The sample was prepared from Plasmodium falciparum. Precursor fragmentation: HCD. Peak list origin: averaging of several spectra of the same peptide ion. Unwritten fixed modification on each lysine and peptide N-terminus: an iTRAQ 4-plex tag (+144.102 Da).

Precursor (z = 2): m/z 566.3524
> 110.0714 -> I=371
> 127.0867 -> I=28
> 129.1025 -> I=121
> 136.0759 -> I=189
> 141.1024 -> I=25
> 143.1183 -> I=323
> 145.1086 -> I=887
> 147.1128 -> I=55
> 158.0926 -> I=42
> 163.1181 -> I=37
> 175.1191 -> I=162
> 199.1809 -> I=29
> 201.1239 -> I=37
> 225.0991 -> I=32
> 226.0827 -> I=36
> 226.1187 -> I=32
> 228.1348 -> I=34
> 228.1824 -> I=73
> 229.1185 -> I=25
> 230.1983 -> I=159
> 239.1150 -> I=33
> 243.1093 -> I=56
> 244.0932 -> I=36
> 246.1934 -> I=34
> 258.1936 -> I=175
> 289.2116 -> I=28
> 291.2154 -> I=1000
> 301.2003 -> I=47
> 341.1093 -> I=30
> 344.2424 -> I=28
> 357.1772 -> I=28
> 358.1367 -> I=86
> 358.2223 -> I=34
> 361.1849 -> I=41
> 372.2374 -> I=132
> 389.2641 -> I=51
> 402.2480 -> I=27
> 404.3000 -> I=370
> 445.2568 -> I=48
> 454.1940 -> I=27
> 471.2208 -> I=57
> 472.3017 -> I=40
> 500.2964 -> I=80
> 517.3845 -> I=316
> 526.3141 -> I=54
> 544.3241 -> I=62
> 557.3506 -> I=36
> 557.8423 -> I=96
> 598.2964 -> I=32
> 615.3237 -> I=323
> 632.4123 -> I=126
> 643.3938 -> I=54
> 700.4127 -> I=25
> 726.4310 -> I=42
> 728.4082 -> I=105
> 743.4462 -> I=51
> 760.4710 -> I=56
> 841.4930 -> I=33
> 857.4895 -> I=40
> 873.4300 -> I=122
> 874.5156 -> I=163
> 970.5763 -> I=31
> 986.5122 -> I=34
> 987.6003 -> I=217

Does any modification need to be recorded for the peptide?
No modification to report.

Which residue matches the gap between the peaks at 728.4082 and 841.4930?
Subtraction gives 113.0848, which matches the residue mass of leucine or isoleucine (L/I) (113.0841).

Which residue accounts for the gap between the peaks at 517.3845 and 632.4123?
The gap equals 115.0278 and corresponds to aspartate (D), which has a residue mass of 115.0269.

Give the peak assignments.
y1 291.2154, whole tag 145.1086, y2 404.3000, b4 615.3237, y3 517.3845, b1 258.1936, y6 874.5156, a1 230.1983, b2 372.2374, y4 632.4123, b5 728.4082, precursor-NH3^2+ 557.8423, internal NQD 358.1367, b3 500.2964, internal NQDL 471.2208, internal NQ 243.1093, y5 760.4710, y5-NH3 743.4462, a3 472.3017, y6-NH3 857.4895, internal DL-CO 201.1239, internal QD 244.0932, precursor-H2O^2+ 557.3506, b6 841.4930, b4-NH3 598.2964, a2 344.2424, internal QDL 357.1772, a5 700.4127, internal DL 229.1185

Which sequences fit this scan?
LNQDLLK
Estimated confidence: 99%

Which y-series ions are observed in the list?
y1, y2, y3, y4, y5 and y6.

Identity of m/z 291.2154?
m/z 291.2154: y1, the last residue (K), charge 1+.

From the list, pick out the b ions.
b1, b2, b3, b4, b5 and b6.